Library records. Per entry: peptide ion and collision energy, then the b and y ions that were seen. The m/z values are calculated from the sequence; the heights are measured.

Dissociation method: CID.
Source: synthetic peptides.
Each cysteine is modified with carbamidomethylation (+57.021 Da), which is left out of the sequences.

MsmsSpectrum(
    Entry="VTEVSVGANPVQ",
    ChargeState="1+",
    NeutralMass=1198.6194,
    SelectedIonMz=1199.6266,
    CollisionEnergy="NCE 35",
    data=[(343.20,5,"y3"),(429.23,3,"b4"),(457.24,19,"y4"),(516.27,2,"b5"),(528.28,6,"y5"),(585.30,40,"y6"),(615.33,8,"b6"),(672.36,2,"b7"),(684.37,26,"y7"),(743.39,8,"b8"),(771.40,45,"y8"),(857.44,83,"b9"),(870.47,11,"y9"),(954.49,9,"b10"),(999.51,7,"y10"),(1053.56,100,"b11"),(1100.56,1,"y11")]
)

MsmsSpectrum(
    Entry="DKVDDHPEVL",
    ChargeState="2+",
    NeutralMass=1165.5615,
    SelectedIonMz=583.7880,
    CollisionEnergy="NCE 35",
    data=[(231.17,7,"y2"),(244.13,8,"b2"),(343.20,9,"b3"),(457.27,36,"y4"),(458.22,21,"b4"),(468.71,57,"b8++"),(518.24,100,"b9++"),(526.27,20,"y9++"),(573.25,3,"b5"),(594.32,10,"y5"),(709.35,13,"y6"),(710.31,70,"b6"),(807.36,3,"b7"),(824.38,27,"y7"),(923.45,41,"y8"),(936.41,26,"b8"),(1035.47,5,"b9")]
)

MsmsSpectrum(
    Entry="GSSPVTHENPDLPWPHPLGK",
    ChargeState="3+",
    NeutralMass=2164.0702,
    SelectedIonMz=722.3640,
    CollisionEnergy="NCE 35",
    data=[(324.70,2,"y6++"),(414.27,18,"y4"),(417.73,4,"y7++"),(428.21,1,"b5"),(455.21,1,"b9++"),(466.26,65,"y8++"),(503.73,3,"b10++"),(522.80,49,"y9++"),(529.26,2,"b6"),(551.33,5,"y5"),(561.25,13,"b11++"),(617.79,53,"b12++"),(628.84,10,"y11++"),(648.38,78,"y6"),(666.32,15,"b7"),(685.86,4,"y12++"),(750.39,8,"y13++"),(759.35,20,"b14++"),(795.36,4,"b8"),(807.88,2,"b15++"),(818.92,6,"y14++"),(834.46,15,"y7"),(869.44,8,"y15++"),(876.41,36,"b16++"),(909.41,18,"b9"),(918.97,2,"y16++"),(924.94,3,"b17++"),(931.51,100,"y8"),(967.50,34,"y17++"),(981.48,16,"b18++"),(1009.99,4,"b19++"),(1011.02,6,"y18++"),(1044.60,6,"y9"),(1121.49,32,"b11"),(1159.63,1,"y10"),(1234.57,43,"b12"),(1256.68,1,"y11")]
)